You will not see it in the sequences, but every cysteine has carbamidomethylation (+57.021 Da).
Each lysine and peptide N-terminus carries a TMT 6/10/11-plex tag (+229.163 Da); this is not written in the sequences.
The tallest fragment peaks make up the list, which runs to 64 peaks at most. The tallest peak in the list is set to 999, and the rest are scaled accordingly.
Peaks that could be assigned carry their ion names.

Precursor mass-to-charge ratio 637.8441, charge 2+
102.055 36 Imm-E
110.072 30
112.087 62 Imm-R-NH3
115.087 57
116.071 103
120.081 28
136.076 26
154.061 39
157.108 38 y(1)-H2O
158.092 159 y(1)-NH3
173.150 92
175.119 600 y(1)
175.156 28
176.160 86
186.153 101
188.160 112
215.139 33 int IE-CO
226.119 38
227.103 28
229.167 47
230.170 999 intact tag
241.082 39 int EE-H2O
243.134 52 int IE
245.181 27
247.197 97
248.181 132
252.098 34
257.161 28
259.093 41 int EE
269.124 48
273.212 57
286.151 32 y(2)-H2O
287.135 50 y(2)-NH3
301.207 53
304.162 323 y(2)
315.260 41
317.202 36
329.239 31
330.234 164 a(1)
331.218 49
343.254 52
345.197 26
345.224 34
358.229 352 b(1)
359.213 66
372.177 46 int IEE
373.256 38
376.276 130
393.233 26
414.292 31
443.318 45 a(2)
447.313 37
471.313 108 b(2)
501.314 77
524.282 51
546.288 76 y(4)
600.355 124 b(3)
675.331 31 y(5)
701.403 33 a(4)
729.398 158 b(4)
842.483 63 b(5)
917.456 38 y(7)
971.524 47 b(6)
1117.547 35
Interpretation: QIEELEER
Estimated probability: 99%
Other contenders: none
Modifications: only the fixed ones; Formula: C51[13C]4H92N13[15N]O20; Calculated mass: 1273.6717 Da; Mass error: +1.5 ppm; Explained intensity: 65%; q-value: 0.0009; Order not fixed by the main ion series: none

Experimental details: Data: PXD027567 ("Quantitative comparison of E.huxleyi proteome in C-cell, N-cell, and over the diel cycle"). Sample origin: Emiliania huxleyi. Proteins were subjected to digestion with trypsin. Spectra were recorded on Q Exactive HF using HCD fragmentation.